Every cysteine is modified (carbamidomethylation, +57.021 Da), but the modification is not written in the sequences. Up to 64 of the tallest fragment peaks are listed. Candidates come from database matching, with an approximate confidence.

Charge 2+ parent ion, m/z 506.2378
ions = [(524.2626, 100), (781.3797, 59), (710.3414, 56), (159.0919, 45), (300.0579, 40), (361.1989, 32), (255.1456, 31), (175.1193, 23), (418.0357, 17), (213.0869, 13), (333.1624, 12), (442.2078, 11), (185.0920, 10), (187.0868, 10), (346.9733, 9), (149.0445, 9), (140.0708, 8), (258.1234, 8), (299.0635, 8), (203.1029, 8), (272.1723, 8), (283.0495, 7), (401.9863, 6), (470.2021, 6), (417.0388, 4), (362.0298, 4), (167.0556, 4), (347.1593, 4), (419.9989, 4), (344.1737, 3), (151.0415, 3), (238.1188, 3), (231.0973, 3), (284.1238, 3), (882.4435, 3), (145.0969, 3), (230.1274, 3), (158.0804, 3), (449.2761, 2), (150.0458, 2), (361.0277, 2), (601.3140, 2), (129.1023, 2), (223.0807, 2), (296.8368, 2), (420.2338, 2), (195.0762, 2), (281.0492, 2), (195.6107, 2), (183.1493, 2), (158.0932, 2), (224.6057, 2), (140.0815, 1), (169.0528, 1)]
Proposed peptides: {"ETAWYWR": "secure"}
Chemical formula: C49H62N12O12
Calculated mass: 1010.4610 Da
Precursor error: +0.0 ppm
Bonds covered: 5 of 6
Neutral mass: 1010.461 Da
Fragment matches:
m/z 158.0932: y1-NH3
m/z 159.0919: immonium W
m/z 175.1193: y1
m/z 203.1029: a2
m/z 213.0869: b2-H2O
m/z 230.1274: internal AW-CO
m/z 231.0973: b2
m/z 258.1234: internal AW
m/z 284.1238: b3-H2O
m/z 344.1737: y2-NH3
m/z 347.1593: y4-NH3++
m/z 361.1989: y2
m/z 470.2021: b4-H2O
m/z 524.2626: y3
m/z 710.3414: y4
m/z 781.3797: y5

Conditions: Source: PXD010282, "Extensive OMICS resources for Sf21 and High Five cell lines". The study's record names Spodoptera frugiperda and Trichoplusia ni. Experimental condition: strain: High Five; material: cells; extract: tryptic peptides, high pH reversed-phase prefractionated; method: MaxQuant Andromeda peak list, HCD FTMS. Protease used: trypsin. Processing: isotope clusters collapsed and converted to charge 1; other peaks left as measured.